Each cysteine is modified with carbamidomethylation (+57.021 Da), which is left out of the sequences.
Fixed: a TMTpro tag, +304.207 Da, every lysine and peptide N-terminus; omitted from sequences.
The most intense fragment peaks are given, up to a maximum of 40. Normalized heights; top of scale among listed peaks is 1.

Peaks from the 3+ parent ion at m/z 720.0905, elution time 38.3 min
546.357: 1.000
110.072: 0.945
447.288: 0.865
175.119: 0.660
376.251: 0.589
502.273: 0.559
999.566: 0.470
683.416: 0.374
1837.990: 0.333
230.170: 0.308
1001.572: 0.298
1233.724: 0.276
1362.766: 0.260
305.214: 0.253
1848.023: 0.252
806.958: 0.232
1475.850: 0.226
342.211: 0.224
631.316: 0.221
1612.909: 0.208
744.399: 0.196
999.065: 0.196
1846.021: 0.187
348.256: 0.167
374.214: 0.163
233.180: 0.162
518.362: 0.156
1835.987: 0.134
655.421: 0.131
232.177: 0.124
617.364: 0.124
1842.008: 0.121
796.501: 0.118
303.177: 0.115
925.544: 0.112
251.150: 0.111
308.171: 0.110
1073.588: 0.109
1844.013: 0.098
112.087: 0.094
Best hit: AAVHLEGKIEQAQR 99%
Chemical formula: C82[13C]14H162N24[15N]4O27; Error: -0.9 ppm; Bonds covered: 12 of 13; Source protein: Vinculin (VCL, P18206); Position in protein: 489-502
Identified fragments:
546.357: 1.000 <b3+>
110.072: 0.945 <immonium H>
447.288: 0.865 <b2+>
175.119: 0.660 <y1+>
376.251: 0.589 <b1+>
502.273: 0.559 <y4+>
999.566: 0.470 <unknown>
683.416: 0.374 <b4+>
1837.990: 0.333 <unknown>
230.170: 0.308 <unknown>
1001.572: 0.298 <unknown>
1233.724: 0.276 <y8+>
1362.766: 0.260 <y9+>
305.214: 0.253 <whole tag>
1848.023: 0.252 <unknown>
806.958: 0.232 <y11++>
1475.850: 0.226 <y10+>
342.211: 0.224 <b4++>
631.316: 0.221 <y5+>
1612.909: 0.208 <y11+>
744.399: 0.196 <y6+>
999.065: 0.196 <unknown>
1846.021: 0.187 <unknown>
348.256: 0.167 <a1+>
374.214: 0.163 <y3+>
233.180: 0.162 <unknown>
518.362: 0.156 <a3+>
1835.987: 0.134 <unknown>
655.421: 0.131 <a4+>
232.177: 0.124 <unknown>
617.364: 0.124 <y8++>
1842.008: 0.121 <unknown>
796.501: 0.118 <b5+>
303.177: 0.115 <y2+>
925.544: 0.112 <b6+>
251.150: 0.111 <internal HL>
308.171: 0.110 <internal AVH>
1073.588: 0.109 <unknown>
1844.013: 0.098 <unknown>
112.087: 0.094 <immonium R-NH3>

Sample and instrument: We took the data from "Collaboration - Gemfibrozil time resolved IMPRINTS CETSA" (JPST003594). The sample comes from Homo sapiens. Experimental condition: strain: PC3; fraction: 12. enzyme=trypsin. Precursors were fragmented using HCD; instrument: Q Exactive.